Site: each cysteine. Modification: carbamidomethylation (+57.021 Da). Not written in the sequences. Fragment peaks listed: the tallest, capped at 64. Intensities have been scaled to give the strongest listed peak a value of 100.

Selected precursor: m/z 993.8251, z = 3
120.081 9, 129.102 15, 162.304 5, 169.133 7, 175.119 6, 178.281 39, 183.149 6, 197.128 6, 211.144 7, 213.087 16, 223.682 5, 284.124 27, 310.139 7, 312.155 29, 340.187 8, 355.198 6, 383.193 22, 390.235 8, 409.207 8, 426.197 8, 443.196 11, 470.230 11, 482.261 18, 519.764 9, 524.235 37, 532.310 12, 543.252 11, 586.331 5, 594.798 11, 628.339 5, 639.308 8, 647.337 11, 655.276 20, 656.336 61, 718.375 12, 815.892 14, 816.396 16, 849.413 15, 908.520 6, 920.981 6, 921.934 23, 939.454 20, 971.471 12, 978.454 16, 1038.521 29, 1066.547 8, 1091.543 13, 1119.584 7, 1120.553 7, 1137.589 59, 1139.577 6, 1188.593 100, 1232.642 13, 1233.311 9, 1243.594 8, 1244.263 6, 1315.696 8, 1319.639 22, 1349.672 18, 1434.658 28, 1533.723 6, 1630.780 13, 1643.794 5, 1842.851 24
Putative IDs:
1. NDKGQIPADVVPDPVDMPLEMADAAATAK (confidence 90%)
Molecular formula: C127H207N33O45S2
Intensity explained: 85%
Cleavages seen: 17 of 28
Peak labels:
y1-H2O+: 129.102
int(VP-CO): 169.133
int(IP-CO): 183.149
int(VP): 197.128
int(IP): 211.144
int(PD): 213.087
int(PAD): 284.124
int(PDP): 310.139
int(VPD): 312.155
int(PLE): 340.187
int(PADV): 383.193
y4+: 390.235
int(VPDP): 409.207
int(PVDM): 443.196
b9++: 470.230
int(PADVV): 482.261
b10++: 519.764
int(PDPVD): 524.235
y6+: 532.310
b5+: 543.252
y12++: 594.798
a6+: 628.339
b6-NH3+: 639.308
y7+: 647.337
int(PDPVDM): 655.276
b6+: 656.336
y8+: 718.375
y16++: 815.892
y16++ isotope: 816.396
y9+: 849.413
y18++: 921.934
b9+: 939.454
y19++: 971.471
y10+: 978.454
b10+: 1038.521
y11+: 1091.543
b11-H2O+: 1119.584
b11-NH3+: 1120.553
b11+: 1137.589
y12+: 1188.593
y13+: 1319.639
b13+: 1349.672
y14+: 1434.658
y15+: 1533.723
y16+: 1630.780
b16-NH3+: 1643.794
y18+: 1842.851

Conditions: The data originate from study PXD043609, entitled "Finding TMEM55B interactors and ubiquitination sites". The analysed material came from Homo sapiens. The study asks how the lysosomal protein TMEM55B coordinates cellular responses to oxidative stress. GFP-tagged TMEM55B (wild type or the PPXY-motif mutant P66A) was immunoprecipitated from U2OS cells treated with or without sodium arsenite, and the interactors and ubiquitination sites of TMEM55B were identified by mass spectrometry. Sample details: strain: U2OS; material: cells; genotype: overexpression of TMEM55B-GFP; extract: GFP immunoprecipitation, gel bands. Peptides were produced with trypsin as the protease. Recorded with HCD fragmentation (instrument: Orbitrap Fusion Lumos).